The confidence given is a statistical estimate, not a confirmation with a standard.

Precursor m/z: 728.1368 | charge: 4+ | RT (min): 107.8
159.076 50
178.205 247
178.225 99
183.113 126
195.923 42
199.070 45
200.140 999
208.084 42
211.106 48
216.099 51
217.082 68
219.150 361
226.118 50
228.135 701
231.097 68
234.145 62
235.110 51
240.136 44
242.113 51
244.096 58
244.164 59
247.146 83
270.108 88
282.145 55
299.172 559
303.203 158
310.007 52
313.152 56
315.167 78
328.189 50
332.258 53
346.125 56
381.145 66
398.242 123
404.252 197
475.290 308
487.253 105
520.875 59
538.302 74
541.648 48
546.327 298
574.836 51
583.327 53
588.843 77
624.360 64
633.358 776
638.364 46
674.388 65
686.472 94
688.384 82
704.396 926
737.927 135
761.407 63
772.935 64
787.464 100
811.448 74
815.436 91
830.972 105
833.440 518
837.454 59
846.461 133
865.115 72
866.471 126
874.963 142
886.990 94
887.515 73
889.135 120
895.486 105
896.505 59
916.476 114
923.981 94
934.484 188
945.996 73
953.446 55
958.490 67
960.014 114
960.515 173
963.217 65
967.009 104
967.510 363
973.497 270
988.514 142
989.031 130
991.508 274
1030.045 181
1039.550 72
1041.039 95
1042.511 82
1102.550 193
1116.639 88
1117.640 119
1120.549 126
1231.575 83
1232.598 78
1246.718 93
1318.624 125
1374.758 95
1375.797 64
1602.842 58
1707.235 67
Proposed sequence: NLAVSQVVHKAVLDVSEEGTEASAATGVK
How sure: 99%
Error: +1.3 ppm; Explained intensity: 64%; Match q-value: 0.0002; Precursor neutral mass: 2908.518 Da; Residues whose order the peaks leave open: N1-L2, S5-V12, L13-D14, G27-K29
Peak assignments: 200.140 a(2), 704.396 y(8), 633.358 y(7), 228.135 b(2), 299.172 b(3), 833.440 y(9), 475.290 y(5), 546.327 y(6), 991.508 y(11), 973.497 y(11)-H2O, 404.252 y(4), 1102.550 y(12)-H2O, 934.484 y(10), 1030.045 b(20)-H2O++, 960.515 b(18)++ M+1, 303.203 y(3), 988.514 b(19)++, 737.927 b(14)++, 1120.549 y(12), 1318.624 y(14)-H2O, 398.242 b(4), 960.014 b(18)++, 916.476 y(10)-H2O, 830.972 b(16)++, 487.253 y(11)-H2O++, 895.486 b(17)++, 787.464 b(15)++, 1041.039 y(21)-H2O++, 886.990 b(17)-NH3++, 1246.718 b(12), 815.436 y(9)-H2O, 1231.575 y(13)-H2O, 315.167 int(VSQ), 217.082 int(SE), 231.097 int(TE), 346.125 int(SEE), 282.145 b(3)-NH3, 216.099 int(SQ), 328.189 int(VLD), 159.076 int(GT), 211.106 b(2)-NH3, 199.070 int(SE-H2O)

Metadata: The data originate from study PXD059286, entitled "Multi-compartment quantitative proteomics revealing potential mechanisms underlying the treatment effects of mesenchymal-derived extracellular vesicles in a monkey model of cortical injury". The sample originates from Macaca mulatta. The sample: material: depleted plasma; health: cortical injury of primary motor cortex; time: 14 days after injury (before second infusion). Enzyme: trypsin. Instrument: Orbitrap Fusion Lumos (fragmentation by HCD).